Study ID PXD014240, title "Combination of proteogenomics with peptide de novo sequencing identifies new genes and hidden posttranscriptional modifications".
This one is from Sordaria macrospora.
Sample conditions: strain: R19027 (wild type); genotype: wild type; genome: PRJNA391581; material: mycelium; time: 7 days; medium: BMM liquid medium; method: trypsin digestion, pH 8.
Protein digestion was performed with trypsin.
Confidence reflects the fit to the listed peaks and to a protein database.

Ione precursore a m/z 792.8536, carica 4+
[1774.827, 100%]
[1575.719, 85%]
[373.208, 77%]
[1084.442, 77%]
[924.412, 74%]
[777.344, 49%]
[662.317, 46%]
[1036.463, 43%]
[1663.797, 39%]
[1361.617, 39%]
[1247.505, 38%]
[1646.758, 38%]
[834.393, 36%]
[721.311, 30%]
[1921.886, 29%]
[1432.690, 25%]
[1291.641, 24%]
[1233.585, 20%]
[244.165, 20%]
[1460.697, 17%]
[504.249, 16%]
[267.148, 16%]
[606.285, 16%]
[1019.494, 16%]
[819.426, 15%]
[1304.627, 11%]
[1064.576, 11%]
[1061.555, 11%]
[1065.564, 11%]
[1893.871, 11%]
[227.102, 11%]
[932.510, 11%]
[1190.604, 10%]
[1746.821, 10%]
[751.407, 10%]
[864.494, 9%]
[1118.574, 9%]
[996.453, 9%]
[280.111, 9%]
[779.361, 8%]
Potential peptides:
1. C(pyrocam)AKPGAWIEHLDVDAQFYC(cam)FDGTMPEK (65%)
Observed mass: 3167.385 Da
Labelled peaks: 227.102 PE internal, 373.208 y3, 504.249 y4, 662.317 y6, 777.344 y7, 779.361 b14-H2O(2+), 924.412 y8, 996.453 b9, 1084.442 y9, 1247.505 y10, 1361.617 b12, 1460.697 b13, 1575.719 b14, 1646.758 b15, 1746.821 a16, 1774.827 b16, 1921.886 b17